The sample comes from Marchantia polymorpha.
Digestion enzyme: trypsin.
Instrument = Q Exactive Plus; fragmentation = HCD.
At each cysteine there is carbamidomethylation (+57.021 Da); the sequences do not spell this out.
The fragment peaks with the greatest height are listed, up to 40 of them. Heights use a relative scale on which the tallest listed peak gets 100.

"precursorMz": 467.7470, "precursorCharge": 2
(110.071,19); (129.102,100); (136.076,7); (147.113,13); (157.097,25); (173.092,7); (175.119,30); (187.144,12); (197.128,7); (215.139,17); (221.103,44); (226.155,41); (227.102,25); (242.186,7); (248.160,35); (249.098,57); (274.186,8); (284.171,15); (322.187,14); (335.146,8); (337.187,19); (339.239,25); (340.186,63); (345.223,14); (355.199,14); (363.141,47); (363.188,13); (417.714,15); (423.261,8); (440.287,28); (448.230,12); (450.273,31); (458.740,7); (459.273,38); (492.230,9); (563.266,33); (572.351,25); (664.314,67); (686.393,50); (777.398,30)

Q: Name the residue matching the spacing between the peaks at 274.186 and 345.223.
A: The interval measures 71.037 and matches alanine (A), residue mass 71.037.

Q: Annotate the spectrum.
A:
- 175.119: y(1)+ +R
- 274.186: y(2)+ +V
- 345.223: y(3)+ +A
- 459.273: y(4)+ +N
- 572.351: y(5)+ +I
- 686.393: y(6)+ +N
- 249.098: b(2)+ +[Gln->pyro-Glu]-QH
- 363.141: b(3)+ +N
- 221.103: a(2)+
- 335.146: a(3)+
- 458.740: prec-H2O++
- 110.071: imm. H

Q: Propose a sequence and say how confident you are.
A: [Gln->pyro-Glu]-QHNINAVR (0.99)

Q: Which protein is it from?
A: beta-galactosidase (Mp_5g08290, A0AAF6BG74), residues 516 to 523 (not unique: other genes encoding it, 1).